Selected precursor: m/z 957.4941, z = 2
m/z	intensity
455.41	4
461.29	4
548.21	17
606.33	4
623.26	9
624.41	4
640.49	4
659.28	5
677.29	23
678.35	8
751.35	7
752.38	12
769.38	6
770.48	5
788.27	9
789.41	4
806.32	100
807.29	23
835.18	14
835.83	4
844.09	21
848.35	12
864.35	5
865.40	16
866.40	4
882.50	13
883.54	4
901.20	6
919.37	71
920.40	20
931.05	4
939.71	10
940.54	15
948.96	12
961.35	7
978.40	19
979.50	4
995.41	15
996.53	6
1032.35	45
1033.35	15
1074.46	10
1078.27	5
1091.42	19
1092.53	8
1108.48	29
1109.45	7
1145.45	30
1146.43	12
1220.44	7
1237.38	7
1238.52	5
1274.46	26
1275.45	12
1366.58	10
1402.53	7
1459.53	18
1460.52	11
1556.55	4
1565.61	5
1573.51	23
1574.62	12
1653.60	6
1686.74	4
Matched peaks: y4 461.29 | y5 +S 548.21 | y6 +E 677.29 | y7 +E 806.32 | y8 +I 919.37 | y9 +L 1032.35 | y10 +L 1145.45 | y11 +E 1274.46 | y12 +Q 1402.53 | y13 +G 1459.53 | y14 +N 1573.51 | y15 +I 1686.74 | y15(2+) 844.09 | b7 769.38 | b8 +L 882.50 | b9 +L 995.41 | b10 +I 1108.48 | b11 +E 1237.38 | b12 +E 1366.58 | b15 +SEA 1653.60 | y6-H2O 659.28 | y7-H2O 788.27 | y14-NH3 1556.55 | b6-NH3 623.26 | b7-H2O 751.35 | b7-NH3 752.38 | b8-H2O 864.35 | b8-NH3 865.40 | b9-NH3 978.40 | b10-NH3 1091.42 | b11-NH3 1220.44 | b14-NH3 1565.61 | b6-NH3 M+1 624.41 | y6 M+1 678.35 | y7-H2O M+1 789.41 | y7 M+1 807.29 | b8-NH3 M+1 866.40 | b8 M+1 883.54 | y8 M+1 920.40 | b9-NH3 M+1 979.50 | b9 M+1 996.53 | y9 M+1 1033.35 | b10-NH3 M+1 1092.53 | b10 M+1 1109.45 | y10 M+1 1146.43 | b11 M+1 1238.52 | y11 M+1 1275.45 | y13 M+1 1460.52 | y14 M+1 1574.62
Putative peptide: LNINGQELLIEESEANK, 0.99
PTMs: none
Elemental formula: C81H136N22O31
Theoretical neutral mass: 1912.9742 Da
Mass error: -0.3 ppm
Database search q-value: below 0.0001
Organism: Bemisia tabaci
Order taken from the database: L1-N2, E14-A15, N16-K17

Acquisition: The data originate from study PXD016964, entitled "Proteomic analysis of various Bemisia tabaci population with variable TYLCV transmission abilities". Biological source: Bemisia tabaci. Conditions of this sample: material: whole adult insects; medium: cotton seedlings. Digestion was done with trypsin. Acquisition instrument: LTQ Orbitrap Velos. The fragment scans are low resolution (about ±0.5 m/z).